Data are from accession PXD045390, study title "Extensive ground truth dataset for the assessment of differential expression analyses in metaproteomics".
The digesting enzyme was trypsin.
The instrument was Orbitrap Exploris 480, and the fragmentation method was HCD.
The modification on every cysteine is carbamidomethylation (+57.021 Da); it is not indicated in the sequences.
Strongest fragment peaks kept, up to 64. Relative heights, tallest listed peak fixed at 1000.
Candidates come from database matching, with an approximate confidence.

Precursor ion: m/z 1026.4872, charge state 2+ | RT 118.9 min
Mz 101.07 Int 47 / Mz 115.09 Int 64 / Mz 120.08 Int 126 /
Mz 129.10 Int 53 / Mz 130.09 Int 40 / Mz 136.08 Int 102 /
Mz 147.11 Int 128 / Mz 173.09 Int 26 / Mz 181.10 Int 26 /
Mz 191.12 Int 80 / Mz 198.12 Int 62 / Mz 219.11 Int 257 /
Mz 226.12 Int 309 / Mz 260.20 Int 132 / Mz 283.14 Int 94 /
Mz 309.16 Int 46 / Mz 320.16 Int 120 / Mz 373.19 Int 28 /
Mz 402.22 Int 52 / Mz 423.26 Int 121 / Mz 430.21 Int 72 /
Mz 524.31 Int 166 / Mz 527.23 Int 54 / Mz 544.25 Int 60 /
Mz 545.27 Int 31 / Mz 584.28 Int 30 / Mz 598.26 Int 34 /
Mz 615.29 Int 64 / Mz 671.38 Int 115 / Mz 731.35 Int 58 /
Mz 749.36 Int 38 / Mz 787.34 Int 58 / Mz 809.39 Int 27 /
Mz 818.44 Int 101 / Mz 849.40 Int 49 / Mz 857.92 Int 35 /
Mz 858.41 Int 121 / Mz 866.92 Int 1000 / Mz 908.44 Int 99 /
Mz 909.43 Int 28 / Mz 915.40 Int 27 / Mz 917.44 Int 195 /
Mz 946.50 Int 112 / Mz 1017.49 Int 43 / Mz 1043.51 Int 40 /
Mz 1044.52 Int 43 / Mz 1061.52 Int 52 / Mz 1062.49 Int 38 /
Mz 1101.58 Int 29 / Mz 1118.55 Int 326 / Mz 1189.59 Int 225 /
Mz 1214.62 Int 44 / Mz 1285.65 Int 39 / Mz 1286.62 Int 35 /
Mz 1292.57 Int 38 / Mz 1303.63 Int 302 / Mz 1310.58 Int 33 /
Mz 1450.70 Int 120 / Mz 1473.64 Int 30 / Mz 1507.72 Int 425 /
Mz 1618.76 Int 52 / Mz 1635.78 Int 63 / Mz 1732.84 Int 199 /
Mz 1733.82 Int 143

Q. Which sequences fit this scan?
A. FATPQGFNAGDQFFTYLK (90%)

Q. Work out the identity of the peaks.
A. {"Q immonium": 101.07, "F immonium": 120.08, "y_1-H2O": 129.10, "y_1-NH3": 130.09, "Y immonium": 136.08, "y_1": 147.11, "internal AT": 173.09, "a_2": 191.12, "internal PQ-CO": 198.12, "b_2": 219.11, "internal PQ": 226.12, "y_2": 260.20, "internal PQG": 283.14, "b_3": 320.16, "y_3": 423.26, "internal PQGF": 430.21, "y_4": 524.31, "internal PQGFN": 544.25, "b_5": 545.27, "b_6-H2O": 584.28, "internal PQGFNA": 615.29, "y_5": 671.38, "b_7-H2O": 731.35, "b_7": 749.36, "y_14-H2O++": 809.39, "y_15-H2O++": 857.92, "y_15-NH3++": 858.41, "y_15++": 866.92, "y_16-H2O++": 908.44, "y_16++": 917.44, "y_7": 946.50, "precursor-H2O++": 1017.49, "y_8-H2O": 1043.51, "y_8-H2O M+1": 1044.52, "y_8": 1061.52, "y_9": 1118.55, "y_10": 1189.59, "y_11-NH3": 1286.62, "y_11": 1303.63, "y_12": 1450.70, "y_13": 1507.72, "y_14-NH3": 1618.76, "y_14": 1635.78, "y_15": 1732.84}

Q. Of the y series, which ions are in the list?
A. y1, y2, y3, y4, y5, y7, y8, y9, y10, y11, y12, y13, y14, y15 and y16.

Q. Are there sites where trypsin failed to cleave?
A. Zero missed sites.